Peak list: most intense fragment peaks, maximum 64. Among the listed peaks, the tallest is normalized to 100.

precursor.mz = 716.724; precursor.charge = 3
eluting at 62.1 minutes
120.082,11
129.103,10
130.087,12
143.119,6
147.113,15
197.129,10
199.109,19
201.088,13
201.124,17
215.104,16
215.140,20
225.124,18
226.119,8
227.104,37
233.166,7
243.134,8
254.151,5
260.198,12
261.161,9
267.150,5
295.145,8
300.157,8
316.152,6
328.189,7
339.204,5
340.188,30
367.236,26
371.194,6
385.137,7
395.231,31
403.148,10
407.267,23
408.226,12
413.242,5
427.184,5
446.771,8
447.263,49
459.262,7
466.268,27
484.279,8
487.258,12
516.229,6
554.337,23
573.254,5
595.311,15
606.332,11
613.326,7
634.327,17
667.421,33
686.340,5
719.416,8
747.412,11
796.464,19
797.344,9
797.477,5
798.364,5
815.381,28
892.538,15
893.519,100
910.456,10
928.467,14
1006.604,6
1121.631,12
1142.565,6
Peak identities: {"imm. F": 120.082, "y1-H2O": 129.103, "y1-NH3": 130.087, "y1": 147.113, "internal PQ[+0.9840]-CO": 199.109, "internal AE": 201.088, "internal VD": 215.104, "a2": 215.140, "b2-H2O": 225.124, "internal PQ[+0.9840]": 227.104, "internal LF-CO": 233.166, "b2": 243.134, "y2": 260.198, "internal LF": 261.161, "internal FF-CO": 267.150, "internal FF": 295.145, "b3": 300.157, "internal SDI": 316.152, "internal DIV": 328.189, "internal IPQ[+0.9840]": 340.188, "internal GLAE": 371.194, "b4-H2O": 395.231, "internal AESD": 403.148, "y3": 407.267, "b4": 413.242, "y7 2+": 447.263, "b5-H2O": 466.268, "b5": 484.279, "internal PQ[+0.9840]LF": 487.258, "y4": 554.337, "b6-H2O": 595.311, "b6": 613.326, "internal PQ[+0.9840]LFF": 634.327, "y5": 667.421, "internal PQ[+0.9840]LFFL": 747.412, "y6": 796.464, "b8": 815.381, "y7": 893.519, "b9-H2O": 910.456, "b9": 928.467, "y8": 1006.604, "y9": 1121.631, "b11": 1142.565}
Candidate sequences:
1) ELGLAESDIVDIPQ[+0.9840]LFFLK (confident)
Modified residues: deamidation on Q14 | Formula: C101H158N20O31 | Monoisotopic mass: 2147.1402 Da | Matched intensity: 80% | Bond coverage: 16 of 18 | Taxon: Homo sapiens | Order not fixed by the main ion series: E1-L2, S7-D8

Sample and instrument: The sample derives from Homo sapiens. The protease here was trypsin. Ions fragmented via HCD.